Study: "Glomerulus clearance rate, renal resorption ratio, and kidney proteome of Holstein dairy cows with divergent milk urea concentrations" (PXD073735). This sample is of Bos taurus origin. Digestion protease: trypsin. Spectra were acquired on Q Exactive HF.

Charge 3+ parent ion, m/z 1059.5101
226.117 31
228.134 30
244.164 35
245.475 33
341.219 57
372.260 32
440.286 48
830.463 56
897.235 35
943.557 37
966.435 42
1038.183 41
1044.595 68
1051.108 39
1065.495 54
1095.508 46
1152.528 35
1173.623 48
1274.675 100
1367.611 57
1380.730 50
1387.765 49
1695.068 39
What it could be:
1. APGFGGFGSSTVSGGSTTSM[Oxidation]ITETIIETDKPK | strong, 90%
Formula: C136H218N34O51S
Matched intensity: 59%
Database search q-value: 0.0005
Source protein: Coatomer subunit delta (ARCN1, P53619)
Taxon: Bos taurus
Neutral mass: 3175.508 Da
Order taken from the database: A1-G3, F4-T11, G14-M20, I26-D29, P31-K32
Ion assignments: 226.117 (b3) | 244.164 (y2) | 372.260 (y3) | 830.463 (y7) | 943.557 (y8) | 966.435 (b11) | 1038.183 (precursor-64(3+)) | 1044.595 (y9) | 1065.495 (b12) | 1152.528 (b13) | 1173.623 (y10) | 1274.675 (y11) | 1387.765 (y12)